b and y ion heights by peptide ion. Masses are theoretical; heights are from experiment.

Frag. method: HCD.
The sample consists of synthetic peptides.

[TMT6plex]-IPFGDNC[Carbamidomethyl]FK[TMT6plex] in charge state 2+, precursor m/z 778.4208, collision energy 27
343.25  100 = b1
376.28  8 = y1
440.31  1 = b2
523.34  5 = y2
558.77  1 = y7^2
587.38  2 = b3
607.30  28 = y8^2
683.37  3 = y3
759.42  10 = b5
797.42  16 = y4
912.44  2 = y5
969.47  5 = y6
1116.53  2 = y7
1180.57  1 = b8
1213.59  46 = y8

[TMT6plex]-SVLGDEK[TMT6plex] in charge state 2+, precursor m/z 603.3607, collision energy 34
317.20  49 = b1
376.28  91 = y1
416.27  53 = b2
505.32  100 = y2
529.35  51 = b3
586.38  23 = b4
677.37  55 = y4
701.40  89 = b5
790.45  68 = y5
889.52  24 = y6

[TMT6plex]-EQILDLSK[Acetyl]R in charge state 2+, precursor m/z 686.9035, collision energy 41
175.12  88 = y1
345.22  10 = y2
359.21  59 = b1
432.26  13 = y3
487.27  79 = b2
545.34  100 = y4
600.36  40 = b3
660.37  10 = y5
713.44  15 = b4
773.45  9 = y6
828.47  63 = b5
886.54  6 = y7
941.55  6 = b6
1014.59  7 = y8
1028.58  5 = b7

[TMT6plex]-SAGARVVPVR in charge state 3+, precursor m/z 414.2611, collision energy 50
175.12  100 = y1
186.12  4 = y3^2
274.19  7 = y2
317.20  25 = b1
336.70  79 = b5^2
371.24  40 = y3
386.24  16 = b6^2
388.24  27 = b2
427.27  4 = y8^2
435.77  6 = b7^2
445.26  52 = b3
470.31  19 = y4
516.30  27 = b4
569.38  16 = y5

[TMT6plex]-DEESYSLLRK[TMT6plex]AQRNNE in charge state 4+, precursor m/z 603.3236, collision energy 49
148.06  12 = y1
262.10  3 = y2
345.20  100 = b1
474.24  92 = b2
532.25  6 = y4
544.80  3 = y7^2
603.28  77 = b3
622.85  2 = y8^2
660.31  6 = y5
661.84  1 = b9^2
690.31  52 = b4
731.34  8 = y6
779.45  2 = y11^2
853.38  8 = b5
940.41  10 = b6
1053.49  2 = b7
1166.58  2 = b8